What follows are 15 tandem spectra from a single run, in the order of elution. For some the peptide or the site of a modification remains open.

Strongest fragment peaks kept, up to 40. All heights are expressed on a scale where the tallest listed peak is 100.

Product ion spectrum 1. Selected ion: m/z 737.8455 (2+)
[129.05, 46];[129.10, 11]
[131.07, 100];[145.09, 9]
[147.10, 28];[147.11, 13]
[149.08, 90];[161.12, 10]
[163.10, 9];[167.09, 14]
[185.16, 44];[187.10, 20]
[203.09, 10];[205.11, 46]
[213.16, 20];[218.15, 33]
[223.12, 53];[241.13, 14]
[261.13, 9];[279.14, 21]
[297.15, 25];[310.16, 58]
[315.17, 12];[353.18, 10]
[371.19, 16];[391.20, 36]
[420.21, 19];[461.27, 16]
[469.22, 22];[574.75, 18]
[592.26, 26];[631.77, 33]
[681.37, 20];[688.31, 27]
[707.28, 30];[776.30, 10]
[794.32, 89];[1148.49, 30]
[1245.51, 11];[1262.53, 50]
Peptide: VLNK[Biotin]SDGDSDAK
Assignment confidence: 0.90
Other possibilities: n/a
Peak annotations:
[129.05, 46] = unassigned;[129.10, 11] = y1-H2O
[131.07, 100] = unassigned;[145.09, 9] = unassigned
[147.10, 28] = unassigned;[147.11, 13] = y1
[149.08, 90] = unassigned;[161.12, 10] = unassigned
[163.10, 9] = unassigned;[167.09, 14] = unassigned
[185.16, 44] = a2;[187.10, 20] = unassigned
[203.09, 10] = unassigned;[205.11, 46] = unassigned
[213.16, 20] = b2;[218.15, 33] = y2
[223.12, 53] = unassigned;[241.13, 14] = unassigned
[261.13, 9] = unassigned;[279.14, 21] = unassigned
[297.15, 25] = unassigned;[310.16, 58] = unassigned
[315.17, 12] = y3-H2O;[353.18, 10] = unassigned
[371.19, 16] = unassigned;[391.20, 36] = unassigned
[420.21, 19] = y4;[461.27, 16] = unassigned
[469.22, 22] = int NK[Biotin];[574.75, 18] = y9 2+
[592.26, 26] = y6;[631.77, 33] = y10 2+
[681.37, 20] = b4;[688.31, 27] = y11 2+
[707.28, 30] = y7;[776.30, 10] = y8-H2O
[794.32, 89] = y8;[1148.49, 30] = y9
[1245.51, 11] = y10-NH3;[1262.53, 50] = y10

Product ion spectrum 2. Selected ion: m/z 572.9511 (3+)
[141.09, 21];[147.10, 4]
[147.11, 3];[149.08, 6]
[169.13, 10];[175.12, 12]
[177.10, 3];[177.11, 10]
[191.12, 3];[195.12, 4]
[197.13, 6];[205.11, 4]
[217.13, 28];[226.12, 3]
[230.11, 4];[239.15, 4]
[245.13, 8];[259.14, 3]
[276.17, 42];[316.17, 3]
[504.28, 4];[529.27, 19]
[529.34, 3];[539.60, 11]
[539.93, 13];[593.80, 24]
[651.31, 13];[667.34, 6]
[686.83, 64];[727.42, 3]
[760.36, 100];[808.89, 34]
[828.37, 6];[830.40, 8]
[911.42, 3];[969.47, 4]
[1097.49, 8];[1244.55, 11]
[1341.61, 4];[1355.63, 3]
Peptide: VPFADEARYYVETR selected as M+1
Assignment confidence: 0.99
Other possibilities: n/a
Peak annotations:
[141.09, 21] = unassigned;[147.10, 4] = unassigned
[147.11, 3] = unassigned;[149.08, 6] = unassigned
[169.13, 10] = a2;[175.12, 12] = y1
[177.10, 3] = unassigned;[177.11, 10] = unassigned
[191.12, 3] = unassigned;[195.12, 4] = unassigned
[197.13, 6] = b2;[205.11, 4] = unassigned
[217.13, 28] = int PF-CO;[226.12, 3] = unassigned
[230.11, 4] = unassigned;[239.15, 4] = unassigned
[245.13, 8] = int PF;[259.14, 3] = y2-NH3
[276.17, 42] = y2;[316.17, 3] = int PFA
[504.28, 4] = y4;[529.27, 19] = y8 2+
[529.34, 3] = unassigned;[539.60, 11] = y13 3+
[539.93, 13] = y13 3+ M+1;[593.80, 24] = y9 2+
[651.31, 13] = y10 2+;[667.34, 6] = y5
[686.83, 64] = y11 2+;[727.42, 3] = unassigned
[760.36, 100] = y12 2+;[808.89, 34] = y13 2+
[828.37, 6] = unassigned;[830.40, 8] = y6
[911.42, 3] = unassigned;[969.47, 4] = y7-NH3
[1097.49, 8] = unassigned;[1244.55, 11] = unassigned
[1341.61, 4] = unassigned;[1355.63, 3] = y11-NH3

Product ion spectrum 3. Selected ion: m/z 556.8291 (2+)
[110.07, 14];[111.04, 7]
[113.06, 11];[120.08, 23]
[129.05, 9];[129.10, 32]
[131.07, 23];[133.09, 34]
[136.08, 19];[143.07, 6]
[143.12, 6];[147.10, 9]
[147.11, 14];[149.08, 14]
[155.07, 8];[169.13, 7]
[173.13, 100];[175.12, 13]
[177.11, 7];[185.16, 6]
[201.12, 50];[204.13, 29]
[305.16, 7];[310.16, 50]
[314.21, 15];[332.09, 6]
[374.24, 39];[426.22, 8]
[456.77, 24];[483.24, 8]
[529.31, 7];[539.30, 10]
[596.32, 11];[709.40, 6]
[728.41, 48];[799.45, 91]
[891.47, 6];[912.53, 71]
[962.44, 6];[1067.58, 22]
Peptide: SLIAK[Biotin]GLGK
Assignment confidence: 0.90
Other possibilities: n/a
Peak annotations:
[110.07, 14] = unassigned;[111.04, 7] = unassigned
[113.06, 11] = unassigned;[120.08, 23] = unassigned
[129.05, 9] = unassigned;[129.10, 32] = y1-H2O
[131.07, 23] = unassigned;[133.09, 34] = unassigned
[136.08, 19] = unassigned;[143.07, 6] = unassigned
[143.12, 6] = unassigned;[147.10, 9] = unassigned
[147.11, 14] = y1;[149.08, 14] = unassigned
[155.07, 8] = unassigned;[169.13, 7] = unassigned
[173.13, 100] = a2;[175.12, 13] = unassigned
[177.11, 7] = unassigned;[185.16, 6] = unassigned
[201.12, 50] = b2;[204.13, 29] = y2
[305.16, 7] = unassigned;[310.16, 50] = unassigned
[314.21, 15] = b3;[332.09, 6] = unassigned
[374.24, 39] = y4;[426.22, 8] = int AK[Biotin]
[456.77, 24] = y7 2+;[483.24, 8] = int AK[Biotin]G
[529.31, 7] = unassigned;[539.30, 10] = int IAK[Biotin]
[596.32, 11] = int IAK[Biotin]G;[709.40, 6] = unassigned
[728.41, 48] = y5;[799.45, 91] = y6
[891.47, 6] = unassigned;[912.53, 71] = y7
[962.44, 6] = unassigned;[1067.58, 22] = unassigned

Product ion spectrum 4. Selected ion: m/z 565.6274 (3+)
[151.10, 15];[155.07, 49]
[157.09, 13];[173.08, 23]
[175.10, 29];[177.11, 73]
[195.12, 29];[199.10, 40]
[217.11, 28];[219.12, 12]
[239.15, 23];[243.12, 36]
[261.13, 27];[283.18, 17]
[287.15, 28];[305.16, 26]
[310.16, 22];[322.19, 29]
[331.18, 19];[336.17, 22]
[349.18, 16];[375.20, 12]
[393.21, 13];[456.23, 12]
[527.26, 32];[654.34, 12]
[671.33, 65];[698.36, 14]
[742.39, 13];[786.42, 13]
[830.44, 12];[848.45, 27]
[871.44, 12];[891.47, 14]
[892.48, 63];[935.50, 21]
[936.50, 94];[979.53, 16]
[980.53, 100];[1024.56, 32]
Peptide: TK[Biotin]APSISIPHDFR
Assignment confidence: 0.40
Other possibilities: n/a
Peak annotations:
[151.10, 15] = unassigned;[155.07, 49] = unassigned
[157.09, 13] = unassigned;[173.08, 23] = unassigned
[175.10, 29] = unassigned;[177.11, 73] = unassigned
[195.12, 29] = unassigned;[199.10, 40] = unassigned
[217.11, 28] = unassigned;[219.12, 12] = unassigned
[239.15, 23] = unassigned;[243.12, 36] = unassigned
[261.13, 27] = unassigned;[283.18, 17] = unassigned
[287.15, 28] = unassigned;[305.16, 26] = y2-NH3
[310.16, 22] = unassigned;[322.19, 29] = y2
[331.18, 19] = unassigned;[336.17, 22] = y5 2+
[349.18, 16] = unassigned;[375.20, 12] = unassigned
[393.21, 13] = unassigned;[456.23, 12] = b2
[527.26, 32] = b3;[654.34, 12] = unassigned
[671.33, 65] = y5;[698.36, 14] = unassigned
[742.39, 13] = unassigned;[786.42, 13] = unassigned
[830.44, 12] = unassigned;[848.45, 27] = unassigned
[871.44, 12] = y7;[891.47, 14] = unassigned
[892.48, 63] = unassigned;[935.50, 21] = unassigned
[936.50, 94] = unassigned;[979.53, 16] = unassigned
[980.53, 100] = unassigned;[1024.56, 32] = b8

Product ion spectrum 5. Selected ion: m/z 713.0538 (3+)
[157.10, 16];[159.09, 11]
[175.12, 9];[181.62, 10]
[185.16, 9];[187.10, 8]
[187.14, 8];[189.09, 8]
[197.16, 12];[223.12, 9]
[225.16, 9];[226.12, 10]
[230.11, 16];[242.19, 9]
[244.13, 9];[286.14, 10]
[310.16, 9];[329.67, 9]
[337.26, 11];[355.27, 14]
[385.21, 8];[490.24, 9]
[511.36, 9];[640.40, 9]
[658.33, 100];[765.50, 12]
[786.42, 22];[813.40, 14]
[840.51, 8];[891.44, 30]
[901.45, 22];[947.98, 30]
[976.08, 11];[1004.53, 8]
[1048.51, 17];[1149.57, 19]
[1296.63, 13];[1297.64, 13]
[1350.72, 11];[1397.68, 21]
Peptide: KLIGVEVTFTFDKPANSNR selected as M+1
Assignment confidence: 0.99
Other possibilities: n/a
Peak annotations:
[157.10, 16] = int GV;[159.09, 11] = unassigned
[175.12, 9] = y1;[181.62, 10] = unassigned
[185.16, 9] = unassigned;[187.10, 8] = unassigned
[187.14, 8] = unassigned;[189.09, 8] = unassigned
[197.16, 12] = unassigned;[223.12, 9] = unassigned
[225.16, 9] = b2-NH3;[226.12, 10] = unassigned
[230.11, 16] = unassigned;[242.19, 9] = b2
[244.13, 9] = int DK;[286.14, 10] = int GVE
[310.16, 9] = unassigned;[329.67, 9] = y6 2+
[337.26, 11] = b3-H2O;[355.27, 14] = b3
[385.21, 8] = int GVEV;[490.24, 9] = y4
[511.36, 9] = b5;[640.40, 9] = b6
[658.33, 100] = y6;[765.50, 12] = unassigned
[786.42, 22] = y7;[813.40, 14] = y14 2+
[840.51, 8] = b8;[891.44, 30] = y16 2+
[901.45, 22] = y8;[947.98, 30] = y17 2+
[976.08, 11] = unassigned;[1004.53, 8] = y18 2+
[1048.51, 17] = y9;[1149.57, 19] = y10
[1296.63, 13] = y11;[1297.64, 13] = y11 M+1
[1350.72, 11] = b12;[1397.68, 21] = y12

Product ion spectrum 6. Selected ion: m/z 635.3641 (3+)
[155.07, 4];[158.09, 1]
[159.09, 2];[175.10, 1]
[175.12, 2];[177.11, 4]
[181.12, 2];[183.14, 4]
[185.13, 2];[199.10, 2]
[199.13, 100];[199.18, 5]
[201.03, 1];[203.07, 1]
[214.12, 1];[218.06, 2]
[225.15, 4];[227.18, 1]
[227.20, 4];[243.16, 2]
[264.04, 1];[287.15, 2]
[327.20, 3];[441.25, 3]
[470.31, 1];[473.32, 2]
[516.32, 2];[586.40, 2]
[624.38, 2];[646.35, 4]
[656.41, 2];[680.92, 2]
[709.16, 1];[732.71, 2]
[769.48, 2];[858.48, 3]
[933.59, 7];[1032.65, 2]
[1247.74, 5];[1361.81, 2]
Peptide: GC[Carbamidomethyl]GGVIIGSAVSFLILK[Carbamidomethyl]R
Assignment confidence: 0.40
Other possibilities: n/a
Peak annotations:
[155.07, 4] = unassigned;[158.09, 1] = y1-NH3
[159.09, 2] = unassigned;[175.10, 1] = unassigned
[175.12, 2] = y1;[177.11, 4] = unassigned
[181.12, 2] = unassigned;[183.14, 4] = unassigned
[185.13, 2] = unassigned;[199.10, 2] = unassigned
[199.13, 100] = unassigned;[199.18, 5] = unassigned
[201.03, 1] = unassigned;[203.07, 1] = unassigned
[214.12, 1] = unassigned;[218.06, 2] = b2
[225.15, 4] = unassigned;[227.18, 1] = unassigned
[227.20, 4] = unassigned;[243.16, 2] = unassigned
[264.04, 1] = unassigned;[287.15, 2] = unassigned
[327.20, 3] = unassigned;[441.25, 3] = unassigned
[470.31, 1] = unassigned;[473.32, 2] = y3
[516.32, 2] = unassigned;[586.40, 2] = y4
[624.38, 2] = y11 2+;[646.35, 4] = unassigned
[656.41, 2] = unassigned;[680.92, 2] = y12 2+
[709.16, 1] = unassigned;[732.71, 2] = unassigned
[769.48, 2] = unassigned;[858.48, 3] = unassigned
[933.59, 7] = y7;[1032.65, 2] = y8
[1247.74, 5] = y11;[1361.81, 2] = unassigned

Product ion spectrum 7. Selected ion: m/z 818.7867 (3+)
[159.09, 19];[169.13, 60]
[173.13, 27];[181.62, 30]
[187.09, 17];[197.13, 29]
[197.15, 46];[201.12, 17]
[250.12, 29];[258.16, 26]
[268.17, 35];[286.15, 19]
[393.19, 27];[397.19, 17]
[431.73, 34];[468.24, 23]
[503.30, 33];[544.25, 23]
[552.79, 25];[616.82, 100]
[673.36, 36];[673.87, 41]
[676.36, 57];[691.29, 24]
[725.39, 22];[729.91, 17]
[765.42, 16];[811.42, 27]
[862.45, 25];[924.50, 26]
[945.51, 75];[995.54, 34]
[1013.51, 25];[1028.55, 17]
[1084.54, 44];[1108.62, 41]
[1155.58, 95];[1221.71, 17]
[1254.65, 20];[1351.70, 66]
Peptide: ARPSIEAHLEQILAITIEASYK selected as M+1
Assignment confidence: 0.90
Other possibilities: n/a
Peak annotations:
[159.09, 19] = unassigned;[169.13, 60] = unassigned
[173.13, 27] = unassigned;[181.62, 30] = unassigned
[187.09, 17] = unassigned;[197.13, 29] = unassigned
[197.15, 46] = unassigned;[201.12, 17] = unassigned
[250.12, 29] = unassigned;[258.16, 26] = unassigned
[268.17, 35] = unassigned;[286.15, 19] = unassigned
[393.19, 27] = unassigned;[397.19, 17] = unassigned
[431.73, 34] = b8 2+;[468.24, 23] = y4
[503.30, 33] = unassigned;[544.25, 23] = unassigned
[552.79, 25] = b10 2+;[616.82, 100] = b11 2+
[673.36, 36] = b12 2+;[673.87, 41] = b12 2+ M+1
[676.36, 57] = unassigned;[691.29, 24] = unassigned
[725.39, 22] = b7;[729.91, 17] = b13 2+
[765.42, 16] = b14 2+;[811.42, 27] = y7
[862.45, 25] = b8;[924.50, 26] = y8
[945.51, 75] = unassigned;[995.54, 34] = y9
[1013.51, 25] = unassigned;[1028.55, 17] = unassigned
[1084.54, 44] = unassigned;[1108.62, 41] = y10
[1155.58, 95] = unassigned;[1221.71, 17] = y11
[1254.65, 20] = unassigned;[1351.70, 66] = unassigned

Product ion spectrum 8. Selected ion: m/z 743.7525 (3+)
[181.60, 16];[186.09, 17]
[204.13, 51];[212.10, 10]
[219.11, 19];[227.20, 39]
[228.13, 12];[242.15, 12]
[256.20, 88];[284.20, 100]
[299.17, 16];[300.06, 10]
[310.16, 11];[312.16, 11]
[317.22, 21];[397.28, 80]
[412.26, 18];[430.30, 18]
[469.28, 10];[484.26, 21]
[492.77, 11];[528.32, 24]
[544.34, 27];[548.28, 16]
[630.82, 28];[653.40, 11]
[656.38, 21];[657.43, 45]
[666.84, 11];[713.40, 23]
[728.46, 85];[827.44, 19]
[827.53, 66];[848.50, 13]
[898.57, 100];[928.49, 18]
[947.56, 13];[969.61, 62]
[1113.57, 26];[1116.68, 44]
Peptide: [Carbamidomethyl]-ILLMQGGGTGQFAAVALNLIGK
Assignment confidence: 0.70
Other possibilities: n/a
Peak annotations:
[181.60, 16] = unassigned;[186.09, 17] = int QG
[204.13, 51] = y2;[212.10, 10] = unassigned
[219.11, 19] = int FA;[227.20, 39] = unassigned
[228.13, 12] = int LN;[242.15, 12] = int AAV
[256.20, 88] = a2;[284.20, 100] = b2
[299.17, 16] = int ALN;[300.06, 10] = unassigned
[310.16, 11] = unassigned;[312.16, 11] = unassigned
[317.22, 21] = y3;[397.28, 80] = b3
[412.26, 18] = int ALNL;[430.30, 18] = y4
[469.28, 10] = unassigned;[484.26, 21] = unassigned
[492.77, 11] = unassigned;[528.32, 24] = b4
[544.34, 27] = y5;[548.28, 16] = unassigned
[630.82, 28] = unassigned;[653.40, 11] = unassigned
[656.38, 21] = b5;[657.43, 45] = y6
[666.84, 11] = unassigned;[713.40, 23] = b6
[728.46, 85] = y7;[827.44, 19] = b8
[827.53, 66] = y8;[848.50, 13] = unassigned
[898.57, 100] = y9;[928.49, 18] = b9
[947.56, 13] = unassigned;[969.61, 62] = y10
[1113.57, 26] = b11;[1116.68, 44] = y11

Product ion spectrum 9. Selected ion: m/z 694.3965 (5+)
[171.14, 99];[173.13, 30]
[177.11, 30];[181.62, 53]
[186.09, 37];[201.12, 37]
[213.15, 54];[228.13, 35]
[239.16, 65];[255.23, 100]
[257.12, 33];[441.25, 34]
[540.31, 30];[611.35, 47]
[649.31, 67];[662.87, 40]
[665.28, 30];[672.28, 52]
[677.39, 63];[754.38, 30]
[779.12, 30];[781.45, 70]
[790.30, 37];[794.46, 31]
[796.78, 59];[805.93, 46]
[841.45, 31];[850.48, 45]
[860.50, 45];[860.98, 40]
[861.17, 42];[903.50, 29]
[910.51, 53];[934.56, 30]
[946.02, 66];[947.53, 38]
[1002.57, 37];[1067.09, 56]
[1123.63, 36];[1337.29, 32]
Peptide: IGIAGQALGIGQAALELAVDYAQKRQAFGKPIAK selected as M+1
Assignment confidence: 0.90
Other possibilities: n/a
Peak annotations:
[171.14, 99] = unassigned;[173.13, 30] = unassigned
[177.11, 30] = unassigned;[181.62, 53] = unassigned
[186.09, 37] = unassigned;[201.12, 37] = y2-NH3
[213.15, 54] = unassigned;[228.13, 35] = int GIG
[239.16, 65] = unassigned;[255.23, 100] = unassigned
[257.12, 33] = int AGQ;[441.25, 34] = unassigned
[540.31, 30] = b6;[611.35, 47] = b7
[649.31, 67] = unassigned;[662.87, 40] = unassigned
[665.28, 30] = unassigned;[672.28, 52] = unassigned
[677.39, 63] = unassigned;[754.38, 30] = unassigned
[779.12, 30] = unassigned;[781.45, 70] = b9
[790.30, 37] = unassigned;[794.46, 31] = unassigned
[796.78, 59] = y22 3+;[805.93, 46] = unassigned
[841.45, 31] = unassigned;[850.48, 45] = unassigned
[860.50, 45] = unassigned;[860.98, 40] = y15 2+
[861.17, 42] = unassigned;[903.50, 29] = unassigned
[910.51, 53] = y16 2+;[934.56, 30] = unassigned
[946.02, 66] = y17 2+;[947.53, 38] = unassigned
[1002.57, 37] = y18 2+;[1067.09, 56] = y19 2+
[1123.63, 36] = y20 2+;[1337.29, 32] = unassigned

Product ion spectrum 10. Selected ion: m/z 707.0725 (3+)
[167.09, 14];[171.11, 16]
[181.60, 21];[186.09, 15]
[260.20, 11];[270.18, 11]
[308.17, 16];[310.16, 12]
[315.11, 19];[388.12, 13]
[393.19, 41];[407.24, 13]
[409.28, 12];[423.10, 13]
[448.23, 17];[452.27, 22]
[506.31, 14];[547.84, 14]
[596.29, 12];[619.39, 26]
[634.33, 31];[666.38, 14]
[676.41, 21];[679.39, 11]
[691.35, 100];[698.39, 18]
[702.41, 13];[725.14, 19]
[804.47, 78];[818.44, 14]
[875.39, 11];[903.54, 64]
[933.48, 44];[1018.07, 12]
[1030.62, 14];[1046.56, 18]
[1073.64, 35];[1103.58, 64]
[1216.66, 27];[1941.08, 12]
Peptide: H[Carbamidomethyl]LVVIGAGVIGLELGSVWSR
Assignment confidence: 0.40
Other possibilities: [Carbamidomethyl]-HLVVIGAGVIGLELGSVWSR (confidence 0.30)
Too few site-determining ions to place the modification firmly.
Peak annotations (top candidate):
[167.09, 14] = a1;[171.11, 16] = int IG
[181.60, 21] = unassigned;[186.09, 15] = int GAG
[260.20, 11] = unassigned;[270.18, 11] = int VIG
[308.17, 16] = b2;[310.16, 12] = unassigned
[315.11, 19] = unassigned;[388.12, 13] = unassigned
[393.19, 41] = unassigned;[407.24, 13] = b3
[409.28, 12] = unassigned;[423.10, 13] = unassigned
[448.23, 17] = y3;[452.27, 22] = b9 2+
[506.31, 14] = b4;[547.84, 14] = unassigned
[596.29, 12] = unassigned;[619.39, 26] = b5
[634.33, 31] = y5;[666.38, 14] = unassigned
[676.41, 21] = b6;[679.39, 11] = unassigned
[691.35, 100] = y6;[698.39, 18] = unassigned
[702.41, 13] = unassigned;[725.14, 19] = unassigned
[804.47, 78] = b8;[818.44, 14] = unassigned
[875.39, 11] = unassigned;[903.54, 64] = b9
[933.48, 44] = y8;[1018.07, 12] = unassigned
[1030.62, 14] = unassigned;[1046.56, 18] = y9
[1073.64, 35] = b11;[1103.58, 64] = y10
[1216.66, 27] = y11;[1941.08, 12] = unassigned

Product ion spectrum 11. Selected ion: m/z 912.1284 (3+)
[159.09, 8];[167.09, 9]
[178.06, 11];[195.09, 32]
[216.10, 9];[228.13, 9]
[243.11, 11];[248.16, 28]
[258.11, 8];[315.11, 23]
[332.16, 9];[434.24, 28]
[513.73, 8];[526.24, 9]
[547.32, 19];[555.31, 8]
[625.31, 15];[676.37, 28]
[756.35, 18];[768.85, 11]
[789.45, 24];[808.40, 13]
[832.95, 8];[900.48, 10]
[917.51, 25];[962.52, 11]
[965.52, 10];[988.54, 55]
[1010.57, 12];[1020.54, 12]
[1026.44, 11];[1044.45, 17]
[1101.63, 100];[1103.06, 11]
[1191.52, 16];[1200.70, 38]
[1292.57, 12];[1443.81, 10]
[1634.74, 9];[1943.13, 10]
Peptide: GHPSFVMSNSFTNQVLAQIELWTK
Assignment confidence: 0.99
Other possibilities: n/a
Peak annotations:
[159.09, 8] = immonium W;[167.09, 9] = a2
[178.06, 11] = unassigned;[195.09, 32] = b2
[216.10, 9] = int TN;[228.13, 9] = int QV
[243.11, 11] = int NQ;[248.16, 28] = y2
[258.11, 8] = unassigned;[315.11, 23] = unassigned
[332.16, 9] = int PSF;[434.24, 28] = y3
[513.73, 8] = b10-H2O 2+;[526.24, 9] = b5
[547.32, 19] = y4;[555.31, 8] = unassigned
[625.31, 15] = b6;[676.37, 28] = y5
[756.35, 18] = b7;[768.85, 11] = unassigned
[789.45, 24] = y6;[808.40, 13] = unassigned
[832.95, 8] = unassigned;[900.48, 10] = y7-NH3
[917.51, 25] = y7;[962.52, 11] = unassigned
[965.52, 10] = unassigned;[988.54, 55] = y8
[1010.57, 12] = unassigned;[1020.54, 12] = unassigned
[1026.44, 11] = b10-H2O;[1044.45, 17] = b10
[1101.63, 100] = y9;[1103.06, 11] = unassigned
[1191.52, 16] = b11;[1200.70, 38] = y10
[1292.57, 12] = b12;[1443.81, 10] = unassigned
[1634.74, 9] = unassigned;[1943.13, 10] = unassigned

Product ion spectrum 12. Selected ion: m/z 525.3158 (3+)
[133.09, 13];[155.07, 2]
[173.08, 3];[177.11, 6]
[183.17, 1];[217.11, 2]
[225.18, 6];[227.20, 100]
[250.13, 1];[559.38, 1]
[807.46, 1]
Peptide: NVNLSINFLVSLLK
Assignment confidence: 0.60
Other possibilities: n/a
Peak annotations:
[133.09, 13] = unassigned;[155.07, 2] = unassigned
[173.08, 3] = unassigned;[177.11, 6] = unassigned
[183.17, 1] = unassigned;[217.11, 2] = unassigned
[225.18, 6] = unassigned;[227.20, 100] = unassigned
[250.13, 1] = unassigned;[559.38, 1] = y5
[807.46, 1] = unassigned

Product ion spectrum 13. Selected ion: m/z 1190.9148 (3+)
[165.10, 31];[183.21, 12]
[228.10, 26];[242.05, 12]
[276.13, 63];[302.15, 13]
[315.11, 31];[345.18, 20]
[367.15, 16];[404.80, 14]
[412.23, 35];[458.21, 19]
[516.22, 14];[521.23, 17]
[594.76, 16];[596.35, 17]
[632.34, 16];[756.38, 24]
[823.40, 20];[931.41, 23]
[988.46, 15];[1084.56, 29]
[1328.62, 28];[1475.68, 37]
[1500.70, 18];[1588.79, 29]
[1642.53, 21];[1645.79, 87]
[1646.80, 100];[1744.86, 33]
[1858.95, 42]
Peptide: FQSSAVMALQEASEAYLVGLFEDTNLC[Carbamidomethyl]AIH[Carbamidomethyl]AK
Assignment confidence: 0.35
Other possibilities: n/a
Peak annotations:
[165.10, 31] = unassigned;[183.21, 12] = unassigned
[228.10, 26] = unassigned;[242.05, 12] = unassigned
[276.13, 63] = b2;[302.15, 13] = int AVM
[315.11, 31] = unassigned;[345.18, 20] = int SSAV
[367.15, 16] = unassigned;[404.80, 14] = unassigned
[412.23, 35] = y3;[458.21, 19] = unassigned
[516.22, 14] = unassigned;[521.23, 17] = b5
[594.76, 16] = unassigned;[596.35, 17] = y5
[632.34, 16] = unassigned;[756.38, 24] = y6
[823.40, 20] = y14 2+;[931.41, 23] = unassigned
[988.46, 15] = unassigned;[1084.56, 29] = y9
[1328.62, 28] = y11;[1475.68, 37] = y12
[1500.70, 18] = unassigned;[1588.79, 29] = y13
[1642.53, 21] = unassigned;[1645.79, 87] = y14
[1646.80, 100] = y14 M+1;[1744.86, 33] = y15
[1858.95, 42] = unassigned

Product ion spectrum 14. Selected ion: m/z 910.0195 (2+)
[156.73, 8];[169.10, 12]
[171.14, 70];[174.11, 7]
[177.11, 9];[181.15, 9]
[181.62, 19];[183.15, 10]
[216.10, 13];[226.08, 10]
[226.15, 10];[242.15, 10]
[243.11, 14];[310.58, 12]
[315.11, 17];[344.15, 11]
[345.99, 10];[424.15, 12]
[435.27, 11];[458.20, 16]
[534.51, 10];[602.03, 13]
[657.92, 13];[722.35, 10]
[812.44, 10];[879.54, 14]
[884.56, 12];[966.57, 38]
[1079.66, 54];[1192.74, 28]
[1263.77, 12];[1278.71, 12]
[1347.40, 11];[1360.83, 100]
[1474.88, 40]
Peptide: TNQNPAILSFAILFLR selected as M+1
Assignment confidence: 0.99
Other possibilities: n/a
Peak annotations:
[156.73, 8] = unassigned;[169.10, 12] = int PA
[171.14, 70] = unassigned;[174.11, 7] = unassigned
[177.11, 9] = unassigned;[181.15, 9] = unassigned
[181.62, 19] = unassigned;[183.15, 10] = unassigned
[216.10, 13] = b2;[226.08, 10] = unassigned
[226.15, 10] = unassigned;[242.15, 10] = unassigned
[243.11, 14] = int NQ;[310.58, 12] = unassigned
[315.11, 17] = unassigned;[344.15, 11] = b3
[345.99, 10] = unassigned;[424.15, 12] = unassigned
[435.27, 11] = y3;[458.20, 16] = b4
[534.51, 10] = unassigned;[602.03, 13] = unassigned
[657.92, 13] = unassigned;[722.35, 10] = b7-NH3
[812.44, 10] = unassigned;[879.54, 14] = y7
[884.56, 12] = unassigned;[966.57, 38] = y8
[1079.66, 54] = y9;[1192.74, 28] = y10
[1263.77, 12] = y11;[1278.71, 12] = unassigned
[1347.40, 11] = unassigned;[1360.83, 100] = y12
[1474.88, 40] = y13

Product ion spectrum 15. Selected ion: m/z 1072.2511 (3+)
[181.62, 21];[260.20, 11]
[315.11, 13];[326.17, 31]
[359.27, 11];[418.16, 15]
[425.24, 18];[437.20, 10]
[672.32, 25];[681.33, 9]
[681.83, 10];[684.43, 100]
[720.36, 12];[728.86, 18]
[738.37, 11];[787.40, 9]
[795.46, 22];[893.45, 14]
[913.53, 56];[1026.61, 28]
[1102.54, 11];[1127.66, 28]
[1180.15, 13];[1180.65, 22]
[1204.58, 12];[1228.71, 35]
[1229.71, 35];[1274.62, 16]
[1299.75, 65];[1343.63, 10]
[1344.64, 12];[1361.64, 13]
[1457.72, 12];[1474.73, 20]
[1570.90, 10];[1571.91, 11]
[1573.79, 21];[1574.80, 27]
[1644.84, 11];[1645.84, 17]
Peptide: FQDNLVTHFTASLVAGTIATTLTQPLDVLK
Assignment confidence: 0.90
Other possibilities: n/a
Peak annotations:
[181.62, 21] = unassigned;[260.20, 11] = y2
[315.11, 13] = unassigned;[326.17, 31] = int PLD
[359.27, 11] = y3;[418.16, 15] = unassigned
[425.24, 18] = int PLDV;[437.20, 10] = unassigned
[672.32, 25] = b12-H2O 2+;[681.33, 9] = b12 2+
[681.83, 10] = b12 2+ M+1;[684.43, 100] = y6
[720.36, 12] = unassigned;[728.86, 18] = b13-H2O 2+
[738.37, 11] = unassigned;[787.40, 9] = b14 2+
[795.46, 22] = y7-NH3;[893.45, 14] = b17-NH3 2+
[913.53, 56] = y8;[1026.61, 28] = y9
[1102.54, 11] = b9;[1127.66, 28] = y10
[1180.15, 13] = unassigned;[1180.65, 22] = unassigned
[1204.58, 12] = unassigned;[1228.71, 35] = y11
[1229.71, 35] = y11 M+1;[1274.62, 16] = b11
[1299.75, 65] = y12;[1343.63, 10] = b12-H2O
[1344.64, 12] = b12-NH3;[1361.64, 13] = b12
[1457.72, 12] = unassigned;[1474.73, 20] = b13
[1570.90, 10] = y15;[1571.91, 11] = y15 M+1
[1573.79, 21] = b14;[1574.80, 27] = b14 M+1
[1644.84, 11] = b15;[1645.84, 17] = b15 M+1

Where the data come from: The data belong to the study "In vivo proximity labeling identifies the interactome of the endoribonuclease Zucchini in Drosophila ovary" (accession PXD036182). Sample source (organism): Drosophila melanogaster. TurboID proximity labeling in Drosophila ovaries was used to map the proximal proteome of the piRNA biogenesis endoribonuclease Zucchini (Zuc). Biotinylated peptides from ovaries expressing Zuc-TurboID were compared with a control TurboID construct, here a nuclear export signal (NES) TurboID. Conditions of this sample: material: ovary; extract: streptavidin-enriched biotinylated peptides. Protease for the digest: trypsin. Precursors were fragmented using HCD; instrument: Orbitrap Eclipse.